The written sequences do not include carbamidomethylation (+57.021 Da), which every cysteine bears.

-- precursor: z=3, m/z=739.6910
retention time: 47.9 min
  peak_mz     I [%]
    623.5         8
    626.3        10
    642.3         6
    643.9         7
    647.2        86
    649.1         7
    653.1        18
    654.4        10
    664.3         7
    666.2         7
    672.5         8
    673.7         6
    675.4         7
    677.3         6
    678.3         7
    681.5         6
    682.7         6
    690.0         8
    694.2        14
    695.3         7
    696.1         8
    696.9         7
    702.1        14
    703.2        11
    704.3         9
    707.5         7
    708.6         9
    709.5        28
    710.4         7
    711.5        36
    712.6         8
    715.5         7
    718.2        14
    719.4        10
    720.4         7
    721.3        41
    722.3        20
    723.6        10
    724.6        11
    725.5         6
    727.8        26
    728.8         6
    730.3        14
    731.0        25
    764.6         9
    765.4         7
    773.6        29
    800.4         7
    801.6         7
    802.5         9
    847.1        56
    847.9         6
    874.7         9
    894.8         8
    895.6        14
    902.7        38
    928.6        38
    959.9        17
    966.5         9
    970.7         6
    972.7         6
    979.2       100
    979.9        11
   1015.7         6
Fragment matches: 623.5: y11²⁺, 675.4: y5, 709.5: y13²⁺, 773.6: y14²⁺, 800.4: b6, 847.1: y15²⁺, 928.6: y16²⁺, 979.2: y17²⁺
Leading candidate: LFTYFQGDIGSVVDEHFSR
Probability: 0.90
Error: -1.2 ppm; Cleavage: one end was not made by the enzyme; Residues whose order the peaks leave open: L1-F2, G7-D8, I9-D14, E15-R19

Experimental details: Recorded for this sample: run type: standard; material: synthetic tryptic peptide pool. Instrument: Orbitrap Fusion ETD (fragmentation by CID). Fragment masses are of low resolution, good to about 0.5 m/z. The peptides are synthetic standards.